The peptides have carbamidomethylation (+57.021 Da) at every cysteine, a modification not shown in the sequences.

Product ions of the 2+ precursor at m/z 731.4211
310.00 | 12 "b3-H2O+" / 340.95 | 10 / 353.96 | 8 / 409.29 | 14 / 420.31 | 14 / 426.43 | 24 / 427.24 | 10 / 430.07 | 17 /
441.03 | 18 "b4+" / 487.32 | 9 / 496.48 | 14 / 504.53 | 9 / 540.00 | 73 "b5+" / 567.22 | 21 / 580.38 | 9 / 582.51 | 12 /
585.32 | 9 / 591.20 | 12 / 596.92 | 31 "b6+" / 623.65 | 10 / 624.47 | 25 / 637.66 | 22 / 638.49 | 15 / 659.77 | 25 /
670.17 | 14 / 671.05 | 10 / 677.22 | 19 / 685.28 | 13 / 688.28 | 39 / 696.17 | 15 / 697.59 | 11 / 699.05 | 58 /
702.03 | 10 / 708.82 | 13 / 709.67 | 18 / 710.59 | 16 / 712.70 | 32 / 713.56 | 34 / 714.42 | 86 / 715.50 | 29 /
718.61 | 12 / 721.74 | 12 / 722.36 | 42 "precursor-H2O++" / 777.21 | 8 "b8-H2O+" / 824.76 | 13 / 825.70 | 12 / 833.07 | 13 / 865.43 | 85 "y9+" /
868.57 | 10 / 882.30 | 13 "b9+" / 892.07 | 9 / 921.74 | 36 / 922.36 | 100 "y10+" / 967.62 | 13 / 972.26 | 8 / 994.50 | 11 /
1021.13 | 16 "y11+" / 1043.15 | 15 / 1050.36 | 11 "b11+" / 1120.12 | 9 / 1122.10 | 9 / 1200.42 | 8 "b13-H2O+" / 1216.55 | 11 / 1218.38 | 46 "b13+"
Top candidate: VDIIVGPTSPAPAPK
Probability: 99%
PTMs: none
Molecular formula: C67H112N16O20
Calculated monoisotopic mass: 1460.8239 Da
Matched intensity: 34%
Bond coverage: 6 of 14
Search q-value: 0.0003
From protein: Glutamyl-tRNA(Gln) amidotransferase subunit A (gatA, B2UMP4)
Protein positions: 388-402
Residues whose order the peaks leave open: V1-I4, P7-S9, P10-A11, P12-A13, P14-K15

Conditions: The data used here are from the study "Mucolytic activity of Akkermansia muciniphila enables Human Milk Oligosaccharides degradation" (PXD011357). Material from Akkermansia muciniphila ATCC BAA-835 was analysed. Sample details: strain: Muc T (ATCC BAA-835); material: cells; genotype: wild type; medium: basal medium with 0.5% purified mucin; time: 15 h. The digestion used trypsin. The spectra come from LTQ Orbitrap, and fragmentation was by CID. Fragment m/z values are accurate only to about 0.5.